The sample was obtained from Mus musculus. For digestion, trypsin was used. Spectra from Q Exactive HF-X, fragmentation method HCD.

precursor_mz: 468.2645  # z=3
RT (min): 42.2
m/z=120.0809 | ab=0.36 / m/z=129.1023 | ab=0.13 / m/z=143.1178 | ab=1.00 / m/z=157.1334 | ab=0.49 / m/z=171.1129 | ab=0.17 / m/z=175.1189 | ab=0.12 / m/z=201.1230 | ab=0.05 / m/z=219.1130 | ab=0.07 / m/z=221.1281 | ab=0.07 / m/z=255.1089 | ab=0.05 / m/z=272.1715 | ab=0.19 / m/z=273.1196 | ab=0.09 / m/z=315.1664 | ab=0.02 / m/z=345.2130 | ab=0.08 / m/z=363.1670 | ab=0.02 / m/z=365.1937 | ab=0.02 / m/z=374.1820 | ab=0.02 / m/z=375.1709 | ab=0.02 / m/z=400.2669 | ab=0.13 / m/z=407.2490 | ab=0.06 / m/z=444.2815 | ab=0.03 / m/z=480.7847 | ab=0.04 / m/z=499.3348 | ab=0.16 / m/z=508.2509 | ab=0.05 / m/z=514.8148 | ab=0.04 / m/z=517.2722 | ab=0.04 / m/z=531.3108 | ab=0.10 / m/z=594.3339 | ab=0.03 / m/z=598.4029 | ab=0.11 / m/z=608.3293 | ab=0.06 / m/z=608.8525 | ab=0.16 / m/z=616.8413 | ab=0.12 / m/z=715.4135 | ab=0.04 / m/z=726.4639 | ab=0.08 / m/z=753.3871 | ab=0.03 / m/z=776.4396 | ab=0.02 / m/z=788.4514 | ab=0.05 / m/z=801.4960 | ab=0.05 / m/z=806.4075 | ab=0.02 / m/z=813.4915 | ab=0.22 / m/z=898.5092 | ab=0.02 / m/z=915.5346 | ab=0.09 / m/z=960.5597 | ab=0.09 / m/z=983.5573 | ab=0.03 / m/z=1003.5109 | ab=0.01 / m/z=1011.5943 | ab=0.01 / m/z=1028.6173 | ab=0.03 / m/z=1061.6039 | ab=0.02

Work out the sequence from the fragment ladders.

Taking the precursor at m/z 468.2645 with its charge of 3+, we get a neutral mass of 1401.772 Da.

Take water plus a proton (19.018) as the start and read the y series from the C-terminus:
y1 175.1189: +156.1011 = R
y2 272.1715: +97.0526 = P
y3 400.2669: +128.0954 = K
y4 499.3348: +99.0679 = V
y5 598.4029: +99.0681 = V
y6 726.4639: +128.0610 = Q
y7 813.4915: +87.0276 = S
y8 960.5597: +147.0682 = F
y9 1061.6039: +101.0442 = T
How far from the last y ion to MH+? 341.18 = an unassigned stretch

Take a proton (1.007) as the start and read the b series from the N-terminus:
b2 171.1129: +170.1056 = a gap, perhaps A + V, or G + L/I
b(n) 1003.5109: +832.3980 = an unassigned stretch
From the last b ion to the whole peptide (MH+, less water): 381.26 = an unassigned stretch

From b 171.1129, y 1061.6039 and the neutral mass: 171.07 = a gap, perhaps G + N

From these steps alone: {170.1056}{171.07}TFSQVVKPR.

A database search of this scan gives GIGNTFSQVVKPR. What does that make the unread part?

Gap 170.1056 -> GI (170.106)
Gap 171.07 -> GN (171.064)
The whole peptide comes to 1401.773 Da, against 1401.772 measured.

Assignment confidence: almost certain
Peak assignments: imm. F 120.0809; a2 143.1178; b2 171.1129; y1 175.1189; int. GNT-H2O 255.1089; y2 272.1715; int. GNT 273.1196; int. SQV 315.1664; int. NTF 363.1670; y3 400.2669; y7++ 407.2490; y8++ 480.7847; y4 499.3348; y9++ 531.3108; y5 598.4029; y11-NH3++ 608.3293; y11++ 616.8413; y6 726.4639; y7 813.4915; y8 960.5597; b10 1003.5109; y9 1061.6039